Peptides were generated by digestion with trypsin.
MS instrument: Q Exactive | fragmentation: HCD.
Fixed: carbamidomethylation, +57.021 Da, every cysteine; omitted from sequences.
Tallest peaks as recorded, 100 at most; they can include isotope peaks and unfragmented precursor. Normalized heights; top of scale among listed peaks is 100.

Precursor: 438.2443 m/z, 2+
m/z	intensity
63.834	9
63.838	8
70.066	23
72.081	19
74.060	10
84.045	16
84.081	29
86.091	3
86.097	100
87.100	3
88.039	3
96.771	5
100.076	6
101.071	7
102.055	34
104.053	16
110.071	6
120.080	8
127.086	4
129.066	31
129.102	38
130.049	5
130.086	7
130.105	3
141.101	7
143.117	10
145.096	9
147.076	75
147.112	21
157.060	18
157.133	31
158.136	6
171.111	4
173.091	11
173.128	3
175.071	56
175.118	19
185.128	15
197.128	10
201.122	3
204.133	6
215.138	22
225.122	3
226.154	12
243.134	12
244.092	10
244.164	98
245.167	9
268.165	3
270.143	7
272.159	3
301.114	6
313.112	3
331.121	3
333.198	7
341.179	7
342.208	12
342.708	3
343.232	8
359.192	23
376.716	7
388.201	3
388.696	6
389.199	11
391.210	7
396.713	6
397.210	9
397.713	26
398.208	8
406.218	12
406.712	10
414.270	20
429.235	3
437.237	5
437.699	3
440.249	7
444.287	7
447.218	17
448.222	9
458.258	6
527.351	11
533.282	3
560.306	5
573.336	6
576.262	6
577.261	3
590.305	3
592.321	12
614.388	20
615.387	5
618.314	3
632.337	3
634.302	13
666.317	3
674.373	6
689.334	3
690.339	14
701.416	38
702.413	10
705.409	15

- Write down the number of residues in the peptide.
  9 residues long.

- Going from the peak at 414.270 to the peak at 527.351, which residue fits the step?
  The gap is 113.081, which matches leucine or isoleucine (L/I), residue mass 113.084.

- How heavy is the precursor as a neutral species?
  874.474 Da, from (m/z − 1.00728) × 2.

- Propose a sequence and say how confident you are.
    SSSSIAVPK - 0.99

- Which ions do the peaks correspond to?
  y1 +K 147.112 | y2 +P 244.164 | y3 +V 343.232 | y4 +A 414.270 | y5 +I 527.351 | y6 +S 614.388 | y7 +S 701.416 | b2 +SS 175.071 | y1-H2O 129.102 | y1-NH3 130.086 | y2-H2O 226.154 | y7-H2O++ 342.208 | b2-H2O 157.060 | b3-H2O 244.092 | b4-H2O 331.121 | a2 147.076 | prec-H2O++ 429.235 | internal-AV-CO 143.117 | internal-IA-CO 157.133 | internal-AV 171.111 | internal-SI-CO 173.128 | internal-IA 185.128 | internal-VP 197.128 | internal-SI 201.122 | internal-AVP 268.165 | internal-SIA 272.159 | internal-SSIA 359.192 | imm. P 70.066 | imm. V 72.081 | imm. K-NH3 84.081 | imm. L/I 86.097 | imm. L/I isotope 87.100 | y1-H2O isotope 130.105 | internal-IA-CO isotope 158.136 | y2 isotope 245.167 | y7-H2O++ isotope 342.708 | y6 isotope 615.387 | y7 isotope 702.413

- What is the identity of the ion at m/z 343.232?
  At m/z 343.232: y3, corresponding to the last 3 residues (VPK), charge 1+.

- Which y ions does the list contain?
  y1, y2, y3, y4, y5, y6 and y7.